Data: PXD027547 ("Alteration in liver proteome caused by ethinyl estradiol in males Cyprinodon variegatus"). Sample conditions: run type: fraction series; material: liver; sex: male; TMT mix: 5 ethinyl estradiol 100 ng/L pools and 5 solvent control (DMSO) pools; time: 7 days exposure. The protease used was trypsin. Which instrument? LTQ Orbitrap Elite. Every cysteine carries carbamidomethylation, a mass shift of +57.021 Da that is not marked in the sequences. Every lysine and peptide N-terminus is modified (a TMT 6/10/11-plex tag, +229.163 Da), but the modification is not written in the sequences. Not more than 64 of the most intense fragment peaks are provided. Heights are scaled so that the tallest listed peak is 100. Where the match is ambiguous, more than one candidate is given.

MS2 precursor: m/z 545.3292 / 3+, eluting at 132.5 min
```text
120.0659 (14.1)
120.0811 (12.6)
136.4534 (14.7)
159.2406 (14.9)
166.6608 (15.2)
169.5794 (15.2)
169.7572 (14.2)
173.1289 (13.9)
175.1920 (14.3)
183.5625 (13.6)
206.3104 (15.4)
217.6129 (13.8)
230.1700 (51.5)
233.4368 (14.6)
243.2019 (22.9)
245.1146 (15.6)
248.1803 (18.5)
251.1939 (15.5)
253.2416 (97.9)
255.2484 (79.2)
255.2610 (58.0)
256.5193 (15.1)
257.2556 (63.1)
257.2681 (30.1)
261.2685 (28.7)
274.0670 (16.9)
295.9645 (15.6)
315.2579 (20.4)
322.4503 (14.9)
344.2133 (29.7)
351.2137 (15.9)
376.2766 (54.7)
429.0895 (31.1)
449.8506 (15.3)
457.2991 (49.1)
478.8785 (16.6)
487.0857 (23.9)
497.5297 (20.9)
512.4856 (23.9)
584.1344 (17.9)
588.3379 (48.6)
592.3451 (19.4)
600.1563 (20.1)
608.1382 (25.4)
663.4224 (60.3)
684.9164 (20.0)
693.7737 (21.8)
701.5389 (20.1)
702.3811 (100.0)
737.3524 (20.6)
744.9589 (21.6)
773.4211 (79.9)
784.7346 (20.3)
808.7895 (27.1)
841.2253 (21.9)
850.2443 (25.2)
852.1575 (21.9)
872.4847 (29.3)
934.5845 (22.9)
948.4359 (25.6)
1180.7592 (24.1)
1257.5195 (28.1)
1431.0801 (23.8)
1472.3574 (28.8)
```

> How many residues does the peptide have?
Residues: 11.

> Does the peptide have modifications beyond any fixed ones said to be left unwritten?
No, there is none to report.

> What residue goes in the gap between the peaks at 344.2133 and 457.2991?
Gap: 113.0858 | Match: leucine or isoleucine (L/I) | Residue mass: 113.0841

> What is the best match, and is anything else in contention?
NLMNAVVSTVK (firm)

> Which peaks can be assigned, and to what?
y1+ at 376.2766; y4+ at 663.4224; b1+ at 344.2133; b2+ at 457.2991; b3+ at 588.3379; b4+ at 702.3811; b5+ at 773.4211; b6+ at 872.4847; cleaved tag at 230.1700